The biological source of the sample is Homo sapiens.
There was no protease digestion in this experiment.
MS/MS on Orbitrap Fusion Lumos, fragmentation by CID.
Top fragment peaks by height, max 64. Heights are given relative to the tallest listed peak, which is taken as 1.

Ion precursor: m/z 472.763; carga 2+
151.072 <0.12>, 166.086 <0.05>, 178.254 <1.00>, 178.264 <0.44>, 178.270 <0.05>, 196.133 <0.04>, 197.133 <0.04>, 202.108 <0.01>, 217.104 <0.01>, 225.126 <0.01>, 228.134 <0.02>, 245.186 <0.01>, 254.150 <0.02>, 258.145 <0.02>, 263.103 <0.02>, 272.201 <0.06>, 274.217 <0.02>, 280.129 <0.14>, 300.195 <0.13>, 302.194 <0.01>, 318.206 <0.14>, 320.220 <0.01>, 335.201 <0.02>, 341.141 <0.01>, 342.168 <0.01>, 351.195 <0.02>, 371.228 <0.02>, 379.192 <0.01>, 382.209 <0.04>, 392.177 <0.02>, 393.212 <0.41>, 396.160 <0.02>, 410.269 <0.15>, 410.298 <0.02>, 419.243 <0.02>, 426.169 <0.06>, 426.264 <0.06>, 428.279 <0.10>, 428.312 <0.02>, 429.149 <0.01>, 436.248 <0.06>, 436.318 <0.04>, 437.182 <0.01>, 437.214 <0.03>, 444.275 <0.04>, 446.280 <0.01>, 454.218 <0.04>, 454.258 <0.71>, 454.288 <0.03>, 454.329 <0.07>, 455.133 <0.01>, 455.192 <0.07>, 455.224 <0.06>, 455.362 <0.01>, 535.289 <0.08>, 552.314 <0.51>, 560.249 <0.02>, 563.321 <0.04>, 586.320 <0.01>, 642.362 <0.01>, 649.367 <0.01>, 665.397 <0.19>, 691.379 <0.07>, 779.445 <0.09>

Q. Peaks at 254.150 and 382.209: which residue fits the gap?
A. The distance between the peaks is 128.059, which fits the residue mass of glutamine (Q), 128.059.

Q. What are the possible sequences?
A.
  GPVQGIINF, probability 0.99

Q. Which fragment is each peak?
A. 166.09 y1, 254.15 b3, 263.10 y2-NH3, 280.13 y2, 382.21 b4, 393.21 y3, 535.29 b6-NH3, 552.31 b6, 563.32 y5, 665.40 b7, 691.38 y6, 779.45 b8

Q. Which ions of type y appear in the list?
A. y1, y2, y3, y5 and y6.

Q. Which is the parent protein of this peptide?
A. Superoxide dismutase [Cu-Zn] (SOD1, P00441), residues 13 to 21.